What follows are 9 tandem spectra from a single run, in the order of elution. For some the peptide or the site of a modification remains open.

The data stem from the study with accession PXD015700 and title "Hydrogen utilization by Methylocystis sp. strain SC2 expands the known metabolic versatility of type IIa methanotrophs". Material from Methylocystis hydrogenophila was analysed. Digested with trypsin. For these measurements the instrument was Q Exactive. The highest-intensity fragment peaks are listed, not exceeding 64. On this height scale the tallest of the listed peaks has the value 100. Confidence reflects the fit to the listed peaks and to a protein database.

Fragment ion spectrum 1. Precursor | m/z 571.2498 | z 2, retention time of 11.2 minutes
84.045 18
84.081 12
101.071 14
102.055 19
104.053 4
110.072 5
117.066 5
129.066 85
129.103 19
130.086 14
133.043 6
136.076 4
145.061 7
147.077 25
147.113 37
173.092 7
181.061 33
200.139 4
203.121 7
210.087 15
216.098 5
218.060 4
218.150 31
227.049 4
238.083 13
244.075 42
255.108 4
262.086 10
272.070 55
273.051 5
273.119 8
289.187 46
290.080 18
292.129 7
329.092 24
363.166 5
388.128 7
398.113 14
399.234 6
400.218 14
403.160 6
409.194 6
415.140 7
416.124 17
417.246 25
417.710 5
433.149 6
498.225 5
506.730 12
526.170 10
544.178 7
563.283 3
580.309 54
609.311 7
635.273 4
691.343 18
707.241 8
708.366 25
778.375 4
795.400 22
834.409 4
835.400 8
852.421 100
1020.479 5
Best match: EC[Carbamidomethyl]GSQYQAAK
Estimated probability: 0.99
Modifications: carbamidomethylation on C2 | Explained intensity: 69%
Peak labels: 84.045 (immonium E-H2O), 84.081 (immonium K-NH3), 101.071 (immonium Q), 102.055 (a(1)), 117.066 (int(GS-CO)), 129.103 (y(1)-H2O), 130.086 (y(1)-NH3), 133.043 (immonium C(cam)), 136.076 (immonium Y), 145.061 (int(GS)), 147.113 (y(1)), 200.139 (y(2)-H2O), 216.098 (int(SQ)), 218.060 (int(C[Carbamidomethyl]G)), 218.150 (y(2)), 255.108 (int(GSQ-H2O)), 262.086 (a(2)), 272.070 (b(2)-H2O), 273.119 (int(GSQ)), 289.187 (y(3)), 290.080 (b(2)), 292.129 (int(QY)), 329.092 (b(3)-H2O), 363.166 (int(YQA)), 399.234 (y(4)-H2O), 400.218 (y(4)-NH3), 416.124 (b(4)-H2O), 417.246 (y(4)), 417.710 (y(8)-H2O++), 433.149 (int(C[Carbamidomethyl]GSQ)), 506.730 (y(9)++), 544.178 (b(5)-H2O), 563.283 (y(5)-NH3), 580.309 (y(5)), 691.343 (y(6)-NH3), 707.241 (b(6)-H2O), 708.366 (y(6)), 778.375 (y(7)-NH3), 795.400 (y(7)), 834.409 (y(8)-H2O), 835.400 (y(8)-NH3), 852.421 (y(8))

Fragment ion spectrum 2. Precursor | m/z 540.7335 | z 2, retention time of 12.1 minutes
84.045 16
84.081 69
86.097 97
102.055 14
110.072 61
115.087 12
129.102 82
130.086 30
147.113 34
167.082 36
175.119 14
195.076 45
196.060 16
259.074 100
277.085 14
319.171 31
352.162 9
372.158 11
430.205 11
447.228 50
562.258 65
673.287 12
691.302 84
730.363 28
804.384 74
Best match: EM[Oxidation]IEDQGSR
Estimated probability: 0.99
Modifications: oxidation on M2 | Explained intensity: 58%
Peak labels: 84.045 (immonium E-H2O), 86.097 (immonium L/I), 102.055 (a(1)), 175.119 (y(1)), 259.074 (b(2)-H2O), 277.085 (b(2)), 319.171 (y(3)), 372.158 (b(3)-H2O), 430.205 (y(4)-NH3), 447.228 (y(4)), 562.258 (y(5)), 673.287 (y(6)-H2O), 691.302 (y(6)), 804.384 (y(7))

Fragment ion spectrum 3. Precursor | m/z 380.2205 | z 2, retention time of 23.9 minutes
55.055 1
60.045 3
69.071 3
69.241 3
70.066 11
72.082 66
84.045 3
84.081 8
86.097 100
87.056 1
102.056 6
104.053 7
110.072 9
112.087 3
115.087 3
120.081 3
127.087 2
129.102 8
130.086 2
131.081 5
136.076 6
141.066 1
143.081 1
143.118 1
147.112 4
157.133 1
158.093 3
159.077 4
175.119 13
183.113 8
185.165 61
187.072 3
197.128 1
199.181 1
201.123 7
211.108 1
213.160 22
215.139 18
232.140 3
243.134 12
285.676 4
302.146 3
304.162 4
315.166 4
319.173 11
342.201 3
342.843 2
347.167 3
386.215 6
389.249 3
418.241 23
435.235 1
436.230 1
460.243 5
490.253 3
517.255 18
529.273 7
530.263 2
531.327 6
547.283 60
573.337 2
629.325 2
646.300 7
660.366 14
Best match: VLEVSGR
Estimated probability: 0.99
Modifications: none | Explained intensity: 71%
Peak labels: 60.045 (immonium S), 72.082 (immonium V), 84.045 (immonium E-H2O), 86.097 (immonium L/I), 102.056 (immonium E), 112.087 (immonium R-NH3), 158.093 (y(1)-NH3), 175.119 (y(1)), 185.165 (a(2)), 213.160 (b(2)), 215.139 (int(LE-CO)), 232.140 (y(2)), 243.134 (int(LE)), 302.146 (y(3)-NH3), 319.173 (y(3)), 342.201 (b(3)), 418.241 (y(4)), 529.273 (y(5)-H2O), 547.283 (y(5)), 660.366 (y(6))

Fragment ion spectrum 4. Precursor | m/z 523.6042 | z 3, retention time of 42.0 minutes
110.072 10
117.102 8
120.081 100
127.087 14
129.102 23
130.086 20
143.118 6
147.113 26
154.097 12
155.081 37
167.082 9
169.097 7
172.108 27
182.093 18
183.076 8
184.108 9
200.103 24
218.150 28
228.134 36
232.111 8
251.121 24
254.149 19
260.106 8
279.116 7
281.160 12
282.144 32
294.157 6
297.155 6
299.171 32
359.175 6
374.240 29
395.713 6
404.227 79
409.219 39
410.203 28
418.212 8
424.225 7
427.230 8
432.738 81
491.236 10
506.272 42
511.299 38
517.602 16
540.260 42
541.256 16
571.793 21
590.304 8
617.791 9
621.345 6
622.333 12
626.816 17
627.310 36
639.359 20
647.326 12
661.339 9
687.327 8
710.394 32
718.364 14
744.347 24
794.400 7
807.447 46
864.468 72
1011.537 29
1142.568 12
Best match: QAVQMFGPAQHGVAK
Estimated probability: 0.99
Modifications: none | Explained intensity: 89%
Peak labels: 110.072 (immonium H), 120.081 (immonium F), 127.087 (int(GP-CO)), 129.102 (y(1)-H2O), 130.086 (y(1)-NH3), 147.113 (y(1)), 155.081 (int(GP)), 169.097 (int(PA)), 172.108 (a(2)), 182.093 (b(2)-H2O), 183.076 (b(2)-NH3), 200.103 (b(2)), 218.150 (y(2)), 228.134 (int(VQ)), 232.111 (int(QM-CO)), 251.121 (int(MF-CO)), 260.106 (int(QM)), 279.116 (int(MF)), 281.160 (b(3)-H2O), 282.144 (b(3)-NH3), 294.157 (int(HGV)), 297.155 (int(PAQ)), 299.171 (b(3)), 359.175 (int(VQM)), 374.240 (y(4)), 395.713 (y(8)-NH3++), 404.227 (y(8)++), 409.219 (b(4)-H2O), 410.203 (b(4)-NH3), 424.225 (y(9)-NH3++), 427.230 (b(4)), 432.738 (y(9)++), 491.236 (int(PAQHG)), 506.272 (y(10)++), 511.299 (y(5)), 517.602 (precursor-H2O+++), 540.260 (b(5)-H2O), 571.793 (y(11)++), 590.304 (int(PAQHGV)), 617.791 (b(12)-H2O++), 622.333 (y(6)-NH3), 627.310 (y(12)-NH3++), 639.359 (y(6)), 687.327 (b(6)-H2O), 710.394 (y(7)), 744.347 (b(7)-H2O), 807.447 (y(8)), 864.468 (y(9)), 1011.537 (y(10)), 1142.568 (y(11))

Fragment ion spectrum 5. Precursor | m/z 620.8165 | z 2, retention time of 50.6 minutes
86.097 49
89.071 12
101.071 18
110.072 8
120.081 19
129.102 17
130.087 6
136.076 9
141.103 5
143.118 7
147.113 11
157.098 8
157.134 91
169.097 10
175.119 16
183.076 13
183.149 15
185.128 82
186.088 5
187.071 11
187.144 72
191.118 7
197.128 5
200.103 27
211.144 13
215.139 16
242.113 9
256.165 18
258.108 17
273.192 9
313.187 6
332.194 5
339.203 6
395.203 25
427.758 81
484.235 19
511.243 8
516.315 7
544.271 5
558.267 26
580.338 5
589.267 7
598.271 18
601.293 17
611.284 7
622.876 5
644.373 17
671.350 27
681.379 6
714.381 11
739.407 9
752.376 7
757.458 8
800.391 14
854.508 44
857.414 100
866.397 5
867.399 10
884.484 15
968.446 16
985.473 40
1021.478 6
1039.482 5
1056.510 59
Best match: ALAQGELYGYR
Estimated probability: 0.99
Modifications: none | Explained intensity: 53%
Peak labels: 86.097 (immonium L/I), 101.071 (immonium Q), 136.076 (immonium Y), 157.134 (a(2)), 175.119 (y(1)), 185.128 (b(2)), 186.088 (int(QG)), 187.071 (int(GE)), 200.103 (int(AQ)), 256.165 (b(3)), 313.187 (int(LAQ)), 395.203 (y(3)), 484.235 (y(8)-H2O++), 558.267 (y(4)), 671.350 (y(5)), 800.391 (y(6)), 857.414 (y(7)), 968.446 (y(8)-NH3), 985.473 (y(8)), 1039.482 (y(9)-NH3), 1056.510 (y(9))

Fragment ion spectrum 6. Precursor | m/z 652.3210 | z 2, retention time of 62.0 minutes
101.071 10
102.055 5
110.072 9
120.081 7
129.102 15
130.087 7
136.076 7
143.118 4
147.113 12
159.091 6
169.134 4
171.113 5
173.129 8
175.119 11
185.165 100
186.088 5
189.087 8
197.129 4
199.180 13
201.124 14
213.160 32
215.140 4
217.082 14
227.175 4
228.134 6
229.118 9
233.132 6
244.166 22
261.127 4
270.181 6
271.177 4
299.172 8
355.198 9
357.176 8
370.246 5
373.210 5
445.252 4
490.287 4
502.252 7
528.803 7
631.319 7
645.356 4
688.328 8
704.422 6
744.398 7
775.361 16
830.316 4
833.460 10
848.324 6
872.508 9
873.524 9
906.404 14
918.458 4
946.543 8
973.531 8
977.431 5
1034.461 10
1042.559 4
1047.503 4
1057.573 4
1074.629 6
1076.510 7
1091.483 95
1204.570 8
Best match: VLGGAMSWEEPK
Estimated probability: 0.99
Modifications: none | Explained intensity: 60%
Peak labels: 102.055 (immonium E), 129.102 (y(1)-H2O), 130.087 (y(1)-NH3), 143.118 (int(LG-CO)), 147.113 (y(1)), 159.091 (immonium W), 171.113 (int(LG)), 185.165 (a(2)), 186.088 (int(GGA)), 213.160 (b(2)), 228.134 (int(LGG)), 244.166 (y(2)), 270.181 (b(3)), 299.172 (int(LGGA)), 355.198 (y(3)-H2O), 373.210 (y(3)), 502.252 (y(4)), 688.328 (y(5)), 775.361 (y(6)), 906.404 (y(7)), 977.431 (y(8)), 1034.461 (y(9)), 1091.483 (y(10)), 1204.570 (y(11))

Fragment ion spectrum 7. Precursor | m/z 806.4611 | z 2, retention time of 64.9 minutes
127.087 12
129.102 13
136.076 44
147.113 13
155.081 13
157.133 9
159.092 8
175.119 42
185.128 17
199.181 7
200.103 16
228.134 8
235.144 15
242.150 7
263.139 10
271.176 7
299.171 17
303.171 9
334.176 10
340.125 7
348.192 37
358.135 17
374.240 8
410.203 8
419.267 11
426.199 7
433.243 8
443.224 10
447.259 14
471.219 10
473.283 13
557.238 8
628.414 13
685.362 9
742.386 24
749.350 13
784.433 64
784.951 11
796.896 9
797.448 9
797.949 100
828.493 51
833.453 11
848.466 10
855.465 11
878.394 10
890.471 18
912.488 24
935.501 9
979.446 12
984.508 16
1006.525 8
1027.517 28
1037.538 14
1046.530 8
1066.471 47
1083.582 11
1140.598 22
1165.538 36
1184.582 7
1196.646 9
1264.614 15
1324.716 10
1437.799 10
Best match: RVAQLTDAEVLQIR
Estimated probability: 0.99
Modifications: none | Explained intensity: 32%
Peak labels: 175.119 (y(1)), 271.176 (y(2)-NH3), 628.414 (y(5)), 784.433 (b(7)), 797.448 (precursor-H2O++), 797.949 (precursor-NH3++), 828.493 (y(7)), 855.465 (b(8)), 984.508 (b(9)), 1083.582 (b(10)), 1196.646 (b(11)), 1324.716 (b(12)), 1437.799 (b(13))
Another precursor seems to contribute: QAVQM[Oxidation]FGPAQYGVAK [z=2] - 147.113 (y(1)), 200.103 (b(2)), 299.171 (b(3)), 374.240 (y(4)), 833.453 (y(8)), 890.471 (y(9)), 1037.538 (y(10)), 1184.582 (y(11))

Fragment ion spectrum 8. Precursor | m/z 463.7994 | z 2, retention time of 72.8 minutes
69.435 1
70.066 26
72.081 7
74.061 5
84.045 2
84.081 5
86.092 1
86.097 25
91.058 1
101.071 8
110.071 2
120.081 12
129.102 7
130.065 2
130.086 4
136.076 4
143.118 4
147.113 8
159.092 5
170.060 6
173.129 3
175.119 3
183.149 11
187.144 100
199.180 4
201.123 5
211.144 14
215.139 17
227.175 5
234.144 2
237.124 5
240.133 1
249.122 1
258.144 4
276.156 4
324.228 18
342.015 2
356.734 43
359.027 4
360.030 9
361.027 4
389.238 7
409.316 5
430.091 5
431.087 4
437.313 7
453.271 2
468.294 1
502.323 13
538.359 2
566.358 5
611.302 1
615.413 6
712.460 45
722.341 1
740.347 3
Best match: TLPLLLEK
Estimated probability: 0.50
Close rivals: TLPLLIEK 0.50
The I/L forms fit the peaks equally well.
Peak labels, assuming the first: 70.066 (immonium P), 74.061 (a(1)), 84.045 (immonium E-H2O), 84.081 (immonium K-NH3), 86.097 (immonium L/I), 129.102 (y(1)-H2O), 130.086 (y(1)-NH3), 147.113 (y(1)), 183.149 (int(LP-CO)), 187.144 (a(2)), 199.180 (int(LL-CO)), 211.144 (int(LP)), 215.139 (b(2)), 227.175 (int(LL)), 258.144 (y(2)-H2O), 276.156 (y(2)), 324.228 (int(LPL)), 356.734 (y(6)++), 389.238 (y(3)), 437.313 (int(LPLL)), 502.323 (y(4)), 538.359 (b(5)), 566.358 (int(PLLLE)), 615.413 (y(5)), 712.460 (y(6))

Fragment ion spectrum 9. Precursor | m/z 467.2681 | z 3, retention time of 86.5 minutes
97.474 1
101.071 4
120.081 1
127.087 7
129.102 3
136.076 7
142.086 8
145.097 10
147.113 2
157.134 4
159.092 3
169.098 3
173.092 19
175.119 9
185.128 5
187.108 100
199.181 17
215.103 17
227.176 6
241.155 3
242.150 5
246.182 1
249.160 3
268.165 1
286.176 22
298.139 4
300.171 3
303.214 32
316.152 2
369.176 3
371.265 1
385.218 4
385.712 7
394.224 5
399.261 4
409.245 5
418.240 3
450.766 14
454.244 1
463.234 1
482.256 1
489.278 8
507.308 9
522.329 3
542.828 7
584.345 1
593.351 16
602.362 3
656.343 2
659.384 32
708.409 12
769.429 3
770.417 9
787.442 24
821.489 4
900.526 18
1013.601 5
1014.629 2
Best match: DVTALLQGLADKR
Estimated probability: 0.99
Modifications: none | Explained intensity: 85% | Source protein: PqqA peptide cyclase (pqqE, A0A3G8M614) | Protein positions: 83-95
Peak labels: 101.071 (immonium Q), 145.097 (int(TA-CO)), 157.134 (int(AL-CO)), 173.092 (int(TA)), 175.119 (y(1)), 185.128 (int(AL)), 187.108 (a(2)), 199.181 (int(LL-CO)), 215.103 (b(2)), 227.176 (int(LL)), 242.150 (int(LQ)), 268.165 (int(TAL-H2O)), 286.176 (int(TAL)), 298.139 (b(3)-H2O), 303.214 (y(2)), 316.152 (b(3)), 369.176 (b(4)-H2O), 385.218 (y(7)-H2O++), 385.712 (y(7)-NH3++), 394.224 (y(7)++), 399.261 (int(TALL)), 418.240 (y(3)), 450.766 (y(8)++), 482.256 (b(5)-H2O), 489.278 (y(4)), 507.308 (y(9)++), 542.828 (y(10)++), 584.345 (y(5)-H2O), 593.351 (y(11)++), 602.362 (y(5)), 659.384 (y(6)), 769.429 (y(7)-H2O), 770.417 (y(7)-NH3), 787.442 (y(7)), 900.526 (y(8)), 1013.601 (y(9))